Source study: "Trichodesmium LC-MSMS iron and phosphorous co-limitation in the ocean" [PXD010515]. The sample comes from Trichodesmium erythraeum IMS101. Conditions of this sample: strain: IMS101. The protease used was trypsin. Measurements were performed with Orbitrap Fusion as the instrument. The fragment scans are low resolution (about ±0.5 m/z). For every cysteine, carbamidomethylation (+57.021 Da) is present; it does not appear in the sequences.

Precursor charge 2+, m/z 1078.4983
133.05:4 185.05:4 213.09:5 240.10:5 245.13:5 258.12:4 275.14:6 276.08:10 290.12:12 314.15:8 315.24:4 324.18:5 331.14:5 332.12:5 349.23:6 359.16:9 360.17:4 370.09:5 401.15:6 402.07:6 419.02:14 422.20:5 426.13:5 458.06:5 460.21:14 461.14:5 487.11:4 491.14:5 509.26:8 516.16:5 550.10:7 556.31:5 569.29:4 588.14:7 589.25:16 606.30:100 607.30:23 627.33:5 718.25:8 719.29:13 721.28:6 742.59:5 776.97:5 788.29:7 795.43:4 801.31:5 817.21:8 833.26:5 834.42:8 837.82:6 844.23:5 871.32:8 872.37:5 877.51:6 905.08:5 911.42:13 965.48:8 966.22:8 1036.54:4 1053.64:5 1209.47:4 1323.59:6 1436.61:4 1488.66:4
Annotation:
m/z 275.14: y2
m/z 422.20: y3
m/z 509.26: y4
m/z 606.30: y5
m/z 719.29: y6
m/z 834.42: y7
m/z 965.48: y8
m/z 1323.59: y11
m/z 331.14: b3
m/z 460.21: b4
m/z 589.25: b5
m/z 833.26: b7
m/z 258.12: y2-NH3
m/z 314.15: b3-NH3
m/z 461.14: b4 13C
m/z 607.30: y5 13C
Call: GLCEEMLNMLMDIPSFQK (confidence 0.99)
Modified residues: only the fixed ones | Chemical formula: C92H150N22O29S4 | Intensity explained: 45% | Backbone bonds with an ion: 11 of 17 | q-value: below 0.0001 | Protein match: UspA (Tery_4503, Q10W85) | Protein's organism: Trichodesmium erythraeum | Residues whose order the peaks leave open: G1-C3, M6-L7, N8-L10, Q17-K18